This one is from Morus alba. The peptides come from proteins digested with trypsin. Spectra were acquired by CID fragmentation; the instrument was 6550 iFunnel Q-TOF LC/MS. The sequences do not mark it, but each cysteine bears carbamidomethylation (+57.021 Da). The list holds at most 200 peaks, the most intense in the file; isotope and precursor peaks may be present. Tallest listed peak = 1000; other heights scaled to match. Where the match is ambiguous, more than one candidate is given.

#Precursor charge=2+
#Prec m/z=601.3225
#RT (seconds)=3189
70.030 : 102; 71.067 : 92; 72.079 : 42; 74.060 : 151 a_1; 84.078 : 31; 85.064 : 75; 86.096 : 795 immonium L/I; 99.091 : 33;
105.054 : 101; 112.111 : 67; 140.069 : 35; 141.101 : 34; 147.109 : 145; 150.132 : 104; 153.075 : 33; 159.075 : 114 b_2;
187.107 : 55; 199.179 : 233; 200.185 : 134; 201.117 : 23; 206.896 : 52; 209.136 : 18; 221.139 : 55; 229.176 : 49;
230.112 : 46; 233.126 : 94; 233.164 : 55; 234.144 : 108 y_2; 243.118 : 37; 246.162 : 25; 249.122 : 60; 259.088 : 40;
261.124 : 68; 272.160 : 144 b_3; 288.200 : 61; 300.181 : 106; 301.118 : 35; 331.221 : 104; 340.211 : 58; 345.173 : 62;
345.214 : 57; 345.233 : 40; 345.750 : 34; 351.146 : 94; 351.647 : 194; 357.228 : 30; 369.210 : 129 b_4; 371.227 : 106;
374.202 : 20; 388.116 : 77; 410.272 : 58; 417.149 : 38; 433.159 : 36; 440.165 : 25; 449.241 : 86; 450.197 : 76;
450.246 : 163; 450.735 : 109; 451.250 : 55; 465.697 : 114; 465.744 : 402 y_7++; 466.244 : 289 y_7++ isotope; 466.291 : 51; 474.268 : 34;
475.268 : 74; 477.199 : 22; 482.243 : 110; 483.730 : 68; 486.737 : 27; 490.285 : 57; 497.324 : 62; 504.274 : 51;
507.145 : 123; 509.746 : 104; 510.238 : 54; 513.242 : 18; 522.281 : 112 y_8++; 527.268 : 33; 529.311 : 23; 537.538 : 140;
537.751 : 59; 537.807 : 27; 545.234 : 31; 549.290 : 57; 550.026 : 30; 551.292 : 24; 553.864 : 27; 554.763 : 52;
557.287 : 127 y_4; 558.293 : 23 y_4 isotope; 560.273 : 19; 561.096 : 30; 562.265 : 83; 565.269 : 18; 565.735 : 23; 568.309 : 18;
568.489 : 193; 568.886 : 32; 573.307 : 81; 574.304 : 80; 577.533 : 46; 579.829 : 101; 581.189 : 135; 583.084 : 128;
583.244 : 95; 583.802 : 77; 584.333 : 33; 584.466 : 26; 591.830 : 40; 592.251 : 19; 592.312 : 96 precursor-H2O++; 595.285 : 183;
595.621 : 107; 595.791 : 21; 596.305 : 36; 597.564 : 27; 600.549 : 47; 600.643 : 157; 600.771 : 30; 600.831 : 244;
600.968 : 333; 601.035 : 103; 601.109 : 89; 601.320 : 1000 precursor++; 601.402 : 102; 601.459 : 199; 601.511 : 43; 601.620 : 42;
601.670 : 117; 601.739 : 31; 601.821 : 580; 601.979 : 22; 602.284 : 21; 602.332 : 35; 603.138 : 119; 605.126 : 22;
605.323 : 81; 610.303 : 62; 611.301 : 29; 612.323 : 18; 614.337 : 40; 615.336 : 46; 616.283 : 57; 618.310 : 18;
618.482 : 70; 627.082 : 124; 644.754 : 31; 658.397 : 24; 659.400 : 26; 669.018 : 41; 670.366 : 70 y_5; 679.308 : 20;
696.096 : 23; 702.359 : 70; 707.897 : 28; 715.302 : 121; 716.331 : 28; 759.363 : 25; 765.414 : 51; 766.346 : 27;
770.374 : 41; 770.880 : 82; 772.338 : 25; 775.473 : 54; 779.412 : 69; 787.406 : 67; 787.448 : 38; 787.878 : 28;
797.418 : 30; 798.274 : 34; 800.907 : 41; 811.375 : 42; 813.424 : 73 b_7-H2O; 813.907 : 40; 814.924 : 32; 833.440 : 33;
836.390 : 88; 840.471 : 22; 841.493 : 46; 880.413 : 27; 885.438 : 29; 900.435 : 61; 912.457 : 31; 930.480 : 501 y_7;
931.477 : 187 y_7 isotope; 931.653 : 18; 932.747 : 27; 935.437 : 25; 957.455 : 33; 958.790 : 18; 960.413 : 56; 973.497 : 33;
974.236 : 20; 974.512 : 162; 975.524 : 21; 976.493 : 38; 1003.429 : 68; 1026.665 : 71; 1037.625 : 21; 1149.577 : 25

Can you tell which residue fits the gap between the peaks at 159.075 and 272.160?
The difference is 113.085, which corresponds to leucine or isoleucine (L/I), residue mass 113.084.

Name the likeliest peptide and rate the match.
TGLPYIWHSK (almost certain)

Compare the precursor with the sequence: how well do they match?
The error is +1.1 ppm relative to the theoretical m/z of 601.3218.

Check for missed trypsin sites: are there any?
No missed cleavages.